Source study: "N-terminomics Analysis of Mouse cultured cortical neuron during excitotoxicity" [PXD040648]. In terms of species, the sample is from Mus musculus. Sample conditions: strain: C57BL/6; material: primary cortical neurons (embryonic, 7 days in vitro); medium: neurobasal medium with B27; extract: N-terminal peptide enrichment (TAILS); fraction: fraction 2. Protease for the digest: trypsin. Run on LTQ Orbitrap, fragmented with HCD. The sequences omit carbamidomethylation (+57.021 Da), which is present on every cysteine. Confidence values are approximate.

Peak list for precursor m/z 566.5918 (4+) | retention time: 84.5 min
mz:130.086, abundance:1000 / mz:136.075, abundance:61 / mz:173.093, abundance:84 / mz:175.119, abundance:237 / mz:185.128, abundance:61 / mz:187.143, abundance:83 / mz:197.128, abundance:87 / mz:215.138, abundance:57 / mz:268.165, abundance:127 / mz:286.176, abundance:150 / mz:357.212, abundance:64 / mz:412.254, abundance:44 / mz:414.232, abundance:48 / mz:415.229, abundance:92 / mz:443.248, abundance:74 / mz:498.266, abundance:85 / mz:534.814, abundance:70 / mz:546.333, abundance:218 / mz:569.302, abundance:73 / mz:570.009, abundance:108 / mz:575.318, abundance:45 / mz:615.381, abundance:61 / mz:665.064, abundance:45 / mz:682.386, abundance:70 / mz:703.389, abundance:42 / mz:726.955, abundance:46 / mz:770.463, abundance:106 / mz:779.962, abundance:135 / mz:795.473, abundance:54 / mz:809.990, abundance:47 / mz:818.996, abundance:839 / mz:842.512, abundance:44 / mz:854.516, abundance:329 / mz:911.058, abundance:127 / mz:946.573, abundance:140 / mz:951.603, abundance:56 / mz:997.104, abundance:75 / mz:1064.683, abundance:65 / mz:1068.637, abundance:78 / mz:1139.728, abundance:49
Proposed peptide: [Dimethyl]-EITALAPSTMK[Dimethyl]IK[Dimethyl]IIAPPER
Est. probability: 90%
Chemical formula: C104H183N25O28S
Precursor error: -0.2 ppm
Cleavages seen: 14 of 19
Measured neutral mass: 2262.338 Da
Order not shown by the fragments: E1-I2, T9-K11, P17-E19
Annotated peaks: a1 at 130.086 | y14^2 at 818.996 | y15^2 at 854.516 | y1 at 175.119 | y14^3 at 546.333 | int(ITA) at 286.176 | y17^2 at 946.573 | int(ITA-H2O) at 268.165 | y16^2 at 911.058 | y15^3 at 570.009 | y13^2 at 770.463 | int(IT-H2O) at 197.128 | y4 at 498.266 | int(TA) at 173.093 | int(IT-CO) at 187.143 | y18^2 at 997.104 | b4 at 443.248 | y5 at 569.302 | y6 at 682.386 | y9 at 1064.683 | int(TALA) at 357.212 | int(AL) at 185.128 | int(IT) at 215.138 | y8 at 951.603 | y7 at 795.473 | y14-H2O^2 at 809.990 | y12^2 at 726.955 | y18^3 at 665.064